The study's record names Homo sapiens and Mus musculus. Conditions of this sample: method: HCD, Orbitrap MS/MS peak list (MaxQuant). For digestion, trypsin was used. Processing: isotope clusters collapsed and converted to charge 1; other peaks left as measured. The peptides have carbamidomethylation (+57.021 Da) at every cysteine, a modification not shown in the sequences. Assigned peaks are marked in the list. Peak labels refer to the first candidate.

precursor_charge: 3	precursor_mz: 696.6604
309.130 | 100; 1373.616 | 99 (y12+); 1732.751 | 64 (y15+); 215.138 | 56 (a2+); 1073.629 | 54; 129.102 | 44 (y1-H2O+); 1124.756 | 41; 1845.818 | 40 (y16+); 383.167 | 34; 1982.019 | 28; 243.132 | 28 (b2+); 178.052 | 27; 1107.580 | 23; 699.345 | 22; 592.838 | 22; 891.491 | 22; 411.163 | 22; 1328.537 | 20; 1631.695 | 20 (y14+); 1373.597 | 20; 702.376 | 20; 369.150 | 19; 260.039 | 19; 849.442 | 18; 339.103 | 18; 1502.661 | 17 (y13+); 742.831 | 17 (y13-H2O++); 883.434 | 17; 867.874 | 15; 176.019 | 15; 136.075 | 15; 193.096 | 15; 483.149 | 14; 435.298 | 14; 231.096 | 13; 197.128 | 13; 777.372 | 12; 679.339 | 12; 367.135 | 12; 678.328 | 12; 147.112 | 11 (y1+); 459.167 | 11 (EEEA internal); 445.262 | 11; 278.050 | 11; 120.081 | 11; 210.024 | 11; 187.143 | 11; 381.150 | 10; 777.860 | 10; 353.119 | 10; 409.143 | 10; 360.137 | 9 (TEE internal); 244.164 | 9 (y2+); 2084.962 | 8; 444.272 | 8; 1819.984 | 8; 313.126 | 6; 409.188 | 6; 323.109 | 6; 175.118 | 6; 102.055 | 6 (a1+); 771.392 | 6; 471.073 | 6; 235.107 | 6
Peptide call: EIITEEPSEEEADM(+15.99)PKPK (90%)
Modifications: oxidation on M14 | Precursor mass error: -1.1 ppm | Intensity explained: 33% | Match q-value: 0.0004 | Protein's organism: Mus musculus | Order taken from the database: E1-I2, P7-K16